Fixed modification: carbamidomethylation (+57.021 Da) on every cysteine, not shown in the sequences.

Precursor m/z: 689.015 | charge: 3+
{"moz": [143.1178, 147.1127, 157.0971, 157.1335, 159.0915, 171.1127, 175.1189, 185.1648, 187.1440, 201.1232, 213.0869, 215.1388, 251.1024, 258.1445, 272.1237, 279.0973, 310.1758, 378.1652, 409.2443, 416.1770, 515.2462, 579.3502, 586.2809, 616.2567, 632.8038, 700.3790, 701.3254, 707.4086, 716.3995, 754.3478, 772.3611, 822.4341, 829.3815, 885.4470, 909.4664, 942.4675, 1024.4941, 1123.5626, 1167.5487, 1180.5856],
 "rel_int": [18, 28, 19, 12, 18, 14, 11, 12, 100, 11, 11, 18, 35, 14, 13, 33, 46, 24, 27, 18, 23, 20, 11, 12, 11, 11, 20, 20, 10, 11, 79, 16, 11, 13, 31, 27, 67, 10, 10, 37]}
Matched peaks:
mz,ion
772.3611,b_7
1024.4941,y_9
310.1758,y_2
1180.5856,y_11
909.4664,y_8
147.1127,y_1
409.2443,y_3
942.4675,b_9
515.2462,b_5
579.3502,y_5
701.3254,b_6
707.4086,y_6
157.0971,int GV
159.0915,imm(W)
143.1178,int IG-CO
416.1770,b_4
822.4341,y_7
171.1127,int IG
272.1237,int GVD
885.4470,b_8
754.3478,b_7-H2O
1123.5626,y_10
Candidate peptides: {"N[Deamidated]GKDVWAIGVDSDQGLVYK": "probable"}
PTMs: deamidation on N1
Bond coverage: 14 of 18
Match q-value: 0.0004
Observed mass: 2064.023 Da

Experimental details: Experimental condition: organism: SEM1b microbial consortium (Ruminiclostridium thermocellum, Coprothermobacter proteolyticus, Methanothermobacter thermautotrophicus and others); material: cells from culture; medium: spruce cellulose medium; time: 13 h. Protease used: trypsin. Instrument: Q Exactive (fragmentation by HCD).